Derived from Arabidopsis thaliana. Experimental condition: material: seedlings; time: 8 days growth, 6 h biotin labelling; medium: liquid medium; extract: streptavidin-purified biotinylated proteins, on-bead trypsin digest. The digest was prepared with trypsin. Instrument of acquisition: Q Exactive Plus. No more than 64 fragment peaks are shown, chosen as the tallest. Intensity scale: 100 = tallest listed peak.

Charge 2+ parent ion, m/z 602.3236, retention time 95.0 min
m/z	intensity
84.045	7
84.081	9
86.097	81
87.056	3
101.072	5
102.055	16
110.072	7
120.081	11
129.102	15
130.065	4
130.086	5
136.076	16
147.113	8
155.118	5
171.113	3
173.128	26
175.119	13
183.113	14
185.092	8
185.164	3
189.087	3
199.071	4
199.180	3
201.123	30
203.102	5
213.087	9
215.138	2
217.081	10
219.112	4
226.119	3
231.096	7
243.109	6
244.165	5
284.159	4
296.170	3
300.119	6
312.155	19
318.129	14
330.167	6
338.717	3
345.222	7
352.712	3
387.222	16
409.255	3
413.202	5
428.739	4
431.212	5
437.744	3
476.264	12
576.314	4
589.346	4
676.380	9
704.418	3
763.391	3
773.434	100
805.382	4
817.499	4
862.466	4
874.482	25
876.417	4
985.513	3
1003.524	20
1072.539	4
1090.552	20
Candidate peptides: {"LSETPSLMGLR": 0.99}
PTMs: none
Calculated monoisotopic mass: 1202.6329 Da
Precursor error: -0.2 ppm
Cleavages seen: 9 of 10
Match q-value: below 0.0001
Protein: Protein SOSEKI 3 (SOK3, Q8GYT8)
Taxon: Arabidopsis thaliana
Neutral mass: 1202.633 Da
Residues the ladder does not order: G9-L10
Labelled peaks:
* 84.045 = E-H2O immonium
* 86.097 = L/I immonium
* 102.055 = E immonium
* 171.113 = int GL
* 173.128 = a2
* 175.119 = y1
* 183.113 = b2-H2O
* 185.092 = int PS
* 189.087 = int SE-CO
* 199.071 = int SE-H2O
* 201.123 = b2
* 203.102 = int ET-CO
* 213.087 = int ET-H2O
* 217.081 = int SE
* 231.096 = int ET
* 300.119 = int SET-H2O
* 312.155 = b3-H2O
* 318.129 = int SET
* 330.167 = b3
* 345.222 = y3
* 387.222 = y7^2
* 413.202 = b4-H2O
* 428.739 = y8-H2O^2
* 431.212 = b4
* 437.744 = y8^2
* 476.264 = y4
* 589.346 = y5
* 676.380 = y6
* 773.434 = y7
* 874.482 = y8
* 985.513 = y9-H2O
* 1003.524 = y9
* 1072.539 = y10-H2O
* 1090.552 = y10